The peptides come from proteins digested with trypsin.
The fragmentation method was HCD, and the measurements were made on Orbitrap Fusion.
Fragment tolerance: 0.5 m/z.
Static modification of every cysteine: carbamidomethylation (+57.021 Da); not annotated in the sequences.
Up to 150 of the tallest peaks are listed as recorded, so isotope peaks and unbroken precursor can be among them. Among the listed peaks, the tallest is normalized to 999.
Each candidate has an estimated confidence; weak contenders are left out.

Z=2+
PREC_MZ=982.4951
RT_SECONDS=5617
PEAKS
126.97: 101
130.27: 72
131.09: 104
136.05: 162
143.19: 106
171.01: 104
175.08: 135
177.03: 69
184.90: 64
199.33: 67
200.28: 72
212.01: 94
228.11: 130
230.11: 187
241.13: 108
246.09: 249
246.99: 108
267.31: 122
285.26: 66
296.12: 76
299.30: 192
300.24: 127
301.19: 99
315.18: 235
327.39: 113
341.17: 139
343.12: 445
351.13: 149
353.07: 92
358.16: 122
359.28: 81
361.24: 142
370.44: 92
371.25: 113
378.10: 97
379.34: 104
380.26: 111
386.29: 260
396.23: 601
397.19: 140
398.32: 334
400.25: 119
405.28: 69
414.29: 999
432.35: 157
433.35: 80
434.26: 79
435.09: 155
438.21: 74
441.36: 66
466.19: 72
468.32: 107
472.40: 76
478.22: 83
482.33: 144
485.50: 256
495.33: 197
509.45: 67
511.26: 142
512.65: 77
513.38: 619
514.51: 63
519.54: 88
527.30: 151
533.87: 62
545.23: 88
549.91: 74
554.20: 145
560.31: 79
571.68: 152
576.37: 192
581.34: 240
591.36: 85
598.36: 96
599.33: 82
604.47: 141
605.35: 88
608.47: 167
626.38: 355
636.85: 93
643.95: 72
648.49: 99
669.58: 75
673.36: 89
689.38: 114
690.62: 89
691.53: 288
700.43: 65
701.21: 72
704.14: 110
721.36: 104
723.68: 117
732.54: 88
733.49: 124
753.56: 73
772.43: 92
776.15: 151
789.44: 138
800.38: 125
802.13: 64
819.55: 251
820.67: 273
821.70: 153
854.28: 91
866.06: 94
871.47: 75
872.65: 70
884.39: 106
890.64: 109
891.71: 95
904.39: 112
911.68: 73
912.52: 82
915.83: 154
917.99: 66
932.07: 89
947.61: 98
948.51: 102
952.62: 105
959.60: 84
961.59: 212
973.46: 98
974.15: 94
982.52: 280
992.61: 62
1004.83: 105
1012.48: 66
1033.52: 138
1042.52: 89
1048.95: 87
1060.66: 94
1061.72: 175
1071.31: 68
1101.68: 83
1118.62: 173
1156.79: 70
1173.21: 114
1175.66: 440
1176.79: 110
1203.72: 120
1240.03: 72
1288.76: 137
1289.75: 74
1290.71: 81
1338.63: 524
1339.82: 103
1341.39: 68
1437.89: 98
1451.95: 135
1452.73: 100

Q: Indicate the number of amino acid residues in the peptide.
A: 19 residues long.

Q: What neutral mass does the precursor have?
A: The calculation (m/z − 1.00728) × 2 returns 1962.976 Da.

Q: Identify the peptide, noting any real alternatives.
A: DGGLAVLYGNLAEDGCIVK
Est. probability: 99%

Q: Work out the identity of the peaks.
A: [(130.27, "y1-NH3"), (136.05, "immonium Y"), (230.11, "b3"), (246.09, "y2"), (315.18, "a4"), (343.12, "b4"), (359.28, "y3"), (386.29, "a5"), (396.23, "b5-H2O"), (397.19, "b5-H2O iso1"), (414.29, "b5"), (495.33, "b6-H2O"), (513.38, "b6"), (514.51, "b6 iso1"), (576.37, "y5"), (598.36, "a7"), (608.47, "b7-H2O"), (626.38, "b7"), (673.36, "y6-H2O"), (691.53, "y6"), (776.15, "y14++"), (789.44, "b8"), (973.46, "prec-H2O++"), (1118.62, "y10"), (1175.66, "y11"), (1176.79, "y11 iso1"), (1338.63, "y12"), (1339.82, "y12 iso1")]

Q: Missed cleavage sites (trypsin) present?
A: Missed sites: 0.